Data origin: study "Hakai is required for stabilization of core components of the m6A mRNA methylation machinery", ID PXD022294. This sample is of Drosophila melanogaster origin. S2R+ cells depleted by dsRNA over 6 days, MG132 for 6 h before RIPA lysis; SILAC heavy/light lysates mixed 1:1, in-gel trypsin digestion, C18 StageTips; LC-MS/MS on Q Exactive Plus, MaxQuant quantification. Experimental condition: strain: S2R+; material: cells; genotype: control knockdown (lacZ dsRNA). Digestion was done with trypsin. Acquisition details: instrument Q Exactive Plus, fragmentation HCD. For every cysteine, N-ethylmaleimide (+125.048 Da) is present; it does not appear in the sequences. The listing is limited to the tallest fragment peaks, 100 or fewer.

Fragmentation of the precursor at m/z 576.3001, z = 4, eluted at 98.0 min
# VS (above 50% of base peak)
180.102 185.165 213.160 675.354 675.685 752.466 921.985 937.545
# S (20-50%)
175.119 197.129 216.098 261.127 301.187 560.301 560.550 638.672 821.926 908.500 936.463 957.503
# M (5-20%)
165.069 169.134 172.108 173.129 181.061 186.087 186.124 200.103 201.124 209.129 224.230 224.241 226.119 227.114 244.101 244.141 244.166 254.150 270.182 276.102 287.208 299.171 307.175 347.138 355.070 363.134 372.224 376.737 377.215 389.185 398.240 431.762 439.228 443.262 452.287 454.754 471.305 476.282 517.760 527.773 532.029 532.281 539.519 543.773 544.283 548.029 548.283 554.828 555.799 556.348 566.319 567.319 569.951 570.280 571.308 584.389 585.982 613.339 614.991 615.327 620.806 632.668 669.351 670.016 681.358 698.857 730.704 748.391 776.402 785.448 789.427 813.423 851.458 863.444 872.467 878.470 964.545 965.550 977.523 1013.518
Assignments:
* 175.119 = y1
* 377.215 = y3
* 476.282 = y4
* 613.339 = y5
* 307.175 = y5^2
* 776.402 = y6
* 439.228 = y7^2
* 620.806 = y10^2
* 698.857 = y11^2
* 748.391 = y12^2
* 821.926 = y13^2
* 548.283 = y13^3
* 878.470 = y14^2
* 585.982 = y14^3
* 921.985 = y15^2
* 614.991 = y15^3
* 957.503 = y16^2
* 638.672 = y16^3
* 681.358 = y17^3
* 548.029 = y18^4
* 261.127 = b2
* 389.185 = b3
* 197.129 = b2-CH4SO
* 571.308 = b10-H2O^2
* 560.301 = prec-CH4SO^4
* 347.138 = int(M[Oxidation]QA)
* 560.550 = prec-CH4SO^4 M+1
* 615.327 = y15^3 M+1
Best candidate: LM[Oxidation]QASIFVRPHETYHVTTR, probability 0.99
Calculated monoisotopic mass: 2301.1688 Da
Error: +1.1 ppm
Cleavages seen: 15 of 18
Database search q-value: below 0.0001
Order not shown by the fragments: P10-E12